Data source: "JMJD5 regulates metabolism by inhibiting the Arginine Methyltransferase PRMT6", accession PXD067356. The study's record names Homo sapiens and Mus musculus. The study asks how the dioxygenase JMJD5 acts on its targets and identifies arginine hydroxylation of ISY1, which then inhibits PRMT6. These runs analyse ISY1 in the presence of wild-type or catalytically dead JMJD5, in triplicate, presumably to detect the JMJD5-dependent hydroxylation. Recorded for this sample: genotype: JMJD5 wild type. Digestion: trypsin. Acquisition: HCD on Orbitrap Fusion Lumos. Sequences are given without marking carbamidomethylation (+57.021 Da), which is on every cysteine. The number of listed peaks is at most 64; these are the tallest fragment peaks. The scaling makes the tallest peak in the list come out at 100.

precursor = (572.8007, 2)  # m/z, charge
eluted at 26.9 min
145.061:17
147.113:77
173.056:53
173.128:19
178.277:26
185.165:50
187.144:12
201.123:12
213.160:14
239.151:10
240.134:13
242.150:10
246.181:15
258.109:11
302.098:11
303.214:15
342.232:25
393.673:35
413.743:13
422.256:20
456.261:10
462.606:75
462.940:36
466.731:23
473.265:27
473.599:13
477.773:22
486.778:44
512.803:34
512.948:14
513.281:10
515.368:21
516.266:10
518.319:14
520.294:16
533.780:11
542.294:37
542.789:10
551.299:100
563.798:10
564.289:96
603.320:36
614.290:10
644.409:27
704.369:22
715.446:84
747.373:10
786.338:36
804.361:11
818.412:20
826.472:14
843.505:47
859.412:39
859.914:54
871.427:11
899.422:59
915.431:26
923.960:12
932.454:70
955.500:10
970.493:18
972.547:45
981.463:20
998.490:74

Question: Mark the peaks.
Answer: 145.061: a1, 147.113: y1, 173.056: b1, 185.165: int(LV-CO), 213.160: int(LV), 246.181: y2, 258.109: int(EQ), 302.098: b2, 393.673: b6 2+, 413.743: y7-NH3 2+, 422.256: y7 2+, 477.773: y8-H2O 2+, 486.778: y8 2+, 515.368: y4, 563.798: precursor-H2O 2+, 564.289: precursor-NH3 2+, 644.409: y5, 715.446: y6, 786.338: b6, 826.472: y7-NH3, 843.505: y7, 871.427: a7, 899.422: b7, 970.493: a8, 972.547: y8, 981.463: b8-NH3, 998.490: b8

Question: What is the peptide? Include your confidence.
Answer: (carb)-EEQAERLVK (strong, 90%)

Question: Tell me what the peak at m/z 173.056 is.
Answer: m/z 173.056 is b1: the first residue (E), charge 1+.

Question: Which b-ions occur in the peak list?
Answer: b1, b2, b6, b7 and b8.